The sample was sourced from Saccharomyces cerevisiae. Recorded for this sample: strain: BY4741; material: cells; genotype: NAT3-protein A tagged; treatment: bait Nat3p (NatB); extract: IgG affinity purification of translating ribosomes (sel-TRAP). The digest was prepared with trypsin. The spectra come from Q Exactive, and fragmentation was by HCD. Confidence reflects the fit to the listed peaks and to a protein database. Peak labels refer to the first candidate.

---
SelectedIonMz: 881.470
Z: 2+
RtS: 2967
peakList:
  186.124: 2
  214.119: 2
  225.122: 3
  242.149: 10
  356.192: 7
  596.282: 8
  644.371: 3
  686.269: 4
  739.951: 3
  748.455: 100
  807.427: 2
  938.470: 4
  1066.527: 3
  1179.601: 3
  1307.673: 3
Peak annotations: 225.122 [b_2-17], 242.149 [b_2], 356.192 [b_3], 644.371 [y_5], 807.427 [y_6], 938.470 [y_7], 1066.527 [y_8], 1179.601 [y_9], 1307.673 [y_10]
Top candidate: LQNVQLQMYQLQQK 99%
Mods: none
Matched intensity: 24%
Bond coverage: 8 of 13
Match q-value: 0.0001
Source protein: Serine/threonine-protein kinase AKL1 (AKL1, P38080)
Position in protein: 348-361
Neutral mass: 1760.925 Da